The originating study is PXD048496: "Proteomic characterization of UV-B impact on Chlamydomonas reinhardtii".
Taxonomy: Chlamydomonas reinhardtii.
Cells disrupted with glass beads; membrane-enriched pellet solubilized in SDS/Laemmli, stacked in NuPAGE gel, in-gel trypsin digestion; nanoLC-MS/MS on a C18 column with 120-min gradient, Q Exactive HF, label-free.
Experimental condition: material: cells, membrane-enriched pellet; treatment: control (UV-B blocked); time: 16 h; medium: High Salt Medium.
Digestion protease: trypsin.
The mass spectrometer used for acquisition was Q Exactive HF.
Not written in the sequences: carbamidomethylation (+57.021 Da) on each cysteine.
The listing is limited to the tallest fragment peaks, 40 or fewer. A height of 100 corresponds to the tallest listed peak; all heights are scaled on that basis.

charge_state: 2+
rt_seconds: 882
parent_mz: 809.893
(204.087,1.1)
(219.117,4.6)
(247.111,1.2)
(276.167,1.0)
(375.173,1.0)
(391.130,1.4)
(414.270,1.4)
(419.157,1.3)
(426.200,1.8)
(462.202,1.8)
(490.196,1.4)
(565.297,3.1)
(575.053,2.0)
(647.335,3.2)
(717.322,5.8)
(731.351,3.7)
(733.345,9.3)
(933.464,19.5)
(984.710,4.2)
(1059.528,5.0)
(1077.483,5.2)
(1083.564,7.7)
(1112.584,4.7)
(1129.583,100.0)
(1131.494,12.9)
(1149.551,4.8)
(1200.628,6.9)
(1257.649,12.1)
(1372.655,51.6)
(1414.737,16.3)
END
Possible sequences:
* M[Oxidation]VN[Deamidated]GAPVTVQAEETR (high)
Modifications: oxidation on M1 and deamidation on N3
Elemental formula: C66H111N19O26S
Share of listed intensity explained: 73%
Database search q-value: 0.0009
Protein's organism: Chlamydomonas reinhardtii
Observed mass: 1617.771 Da
Residues the ladder does not order: M1-V2, P6-V7, T8-V9, Q10-E13, T14-R15
Ion assignments:
| m/z | ion |
|---|---|
| 276.167 | y2 |
| 733.345 | y6 |
| 933.464 | y8 |
| 1129.583 | y10 |
| 565.297 | y10²⁺ |
| 1200.628 | y11 |
| 1257.649 | y12 |
| 1372.655 | y13 |
| 247.111 | b2 |
| 419.157 | b4 |
| 490.196 | b5 |
| 426.200 | b5-CH4SO |
| 219.117 | a2 |
| 462.202 | a5 |